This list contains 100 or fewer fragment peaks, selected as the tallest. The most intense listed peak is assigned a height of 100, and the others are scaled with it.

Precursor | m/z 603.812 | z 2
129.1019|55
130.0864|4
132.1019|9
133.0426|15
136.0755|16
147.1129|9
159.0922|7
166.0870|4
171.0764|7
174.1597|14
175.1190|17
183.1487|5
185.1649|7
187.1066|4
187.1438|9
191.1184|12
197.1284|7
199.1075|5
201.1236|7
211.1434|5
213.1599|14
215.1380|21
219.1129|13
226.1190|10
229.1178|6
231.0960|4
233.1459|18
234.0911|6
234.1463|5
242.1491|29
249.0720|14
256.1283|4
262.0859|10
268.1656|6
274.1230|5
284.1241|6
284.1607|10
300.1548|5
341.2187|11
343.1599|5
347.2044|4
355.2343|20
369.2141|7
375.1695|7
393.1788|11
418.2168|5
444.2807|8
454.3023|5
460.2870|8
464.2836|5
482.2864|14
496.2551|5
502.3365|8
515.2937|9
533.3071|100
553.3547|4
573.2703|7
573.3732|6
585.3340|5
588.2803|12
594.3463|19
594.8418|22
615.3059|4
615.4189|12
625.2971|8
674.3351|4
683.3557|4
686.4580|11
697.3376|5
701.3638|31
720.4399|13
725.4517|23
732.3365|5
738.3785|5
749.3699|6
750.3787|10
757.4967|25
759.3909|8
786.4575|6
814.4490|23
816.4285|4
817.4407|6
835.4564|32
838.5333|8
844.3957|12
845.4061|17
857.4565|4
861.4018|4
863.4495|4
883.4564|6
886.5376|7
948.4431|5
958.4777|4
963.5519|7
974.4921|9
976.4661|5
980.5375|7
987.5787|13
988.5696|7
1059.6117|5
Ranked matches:
  KC(cam)LGELIC(cam)TL: probable
Modifications: carbamidomethylation on C2 and carbamidomethylation on C8 | Monoisotopic mass: 1205.6148 Da | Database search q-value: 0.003 | Neutral mass: 1205.609 Da | Specificity: one end was not made by the enzyme | Order taken from the database: K1-E5, C8-T9
Annotated peaks:
- 132.10: y1
- 133.04: C(cam) immonium
- 215.14: y2-H2O
- 375.17: y3-H2O
- 393.18: y3
- 588.28: b5
- 683.36: b6-H2O
- 701.36: b6
- 786.46: a7
- 814.45: b7

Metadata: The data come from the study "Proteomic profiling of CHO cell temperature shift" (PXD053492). Sample source (organism): Cricetulus griseus. Experimental condition: strain: CHO-K1 (monoclonal antibody producing); material: cells; medium: SFM-II; treatment: 37 °C (no shift). Digestion of the proteins employed trypsin. MS/MS on Orbitrap Eclipse, fragmentation by HCD.